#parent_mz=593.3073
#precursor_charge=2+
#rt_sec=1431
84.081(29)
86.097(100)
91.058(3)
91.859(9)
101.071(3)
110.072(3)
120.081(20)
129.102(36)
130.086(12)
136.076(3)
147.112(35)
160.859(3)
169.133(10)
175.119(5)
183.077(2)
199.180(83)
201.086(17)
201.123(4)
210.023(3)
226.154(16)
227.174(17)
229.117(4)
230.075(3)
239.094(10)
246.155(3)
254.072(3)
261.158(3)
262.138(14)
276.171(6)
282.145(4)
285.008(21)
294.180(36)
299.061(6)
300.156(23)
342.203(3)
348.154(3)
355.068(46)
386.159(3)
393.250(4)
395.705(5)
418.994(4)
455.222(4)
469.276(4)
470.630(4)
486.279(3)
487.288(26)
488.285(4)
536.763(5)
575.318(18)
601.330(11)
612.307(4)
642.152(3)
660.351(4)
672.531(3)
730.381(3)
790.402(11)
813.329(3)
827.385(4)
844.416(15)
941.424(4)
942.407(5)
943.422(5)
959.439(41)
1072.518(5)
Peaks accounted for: 147.11 = y1 +K | 262.14 = y2 +D | 487.29 = y4 +PK | 601.33 = y5 +N | 730.38 = y6 +E | 844.42 = y7 +N | 959.44 = y8 +D | 1072.52 = y9 +L | 536.76 = y9++ | 227.17 = b2 +LL | 342.20 = b3 +D | 129.10 = y1-H2O | 130.09 = y1-NH3 | 469.28 = y4-H2O | 827.39 = y7-NH3 | 941.42 = y8-H2O | 942.41 = y8-NH3 | 199.18 = a2 | 201.12 = int. LD-CO | 226.15 = int. PK | 229.12 = int. LD | 230.08 = int. DN | 455.22 = int. NPKD | 84.08 = immonium K-NH3 | 86.10 = immonium L/I
ID: LLDNENPKDK [99%]
Mods: none; Calculated mass: 1184.6037 Da; Mass error: -3.1 ppm; Explained intensity: 60%; Bonds covered: 8 of 9; Protein match: Antiviral protein SKI8 (SKI8, Q02793); Observed mass: 1184.600 Da; Residues whose order the peaks leave open: P7-K8

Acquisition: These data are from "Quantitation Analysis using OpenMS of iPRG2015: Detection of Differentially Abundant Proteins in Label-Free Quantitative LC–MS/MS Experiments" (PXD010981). This sample is of Saccharomyces cerevisiae origin. Experimental condition: strain: S288c (ATCC 204508); material: tryptic digest of whole cells with spiked-in protein digests; spike-in mixture: sample 1. Digestion: trypsin. Fragmentation by HCD; spectra measured on Q Exactive.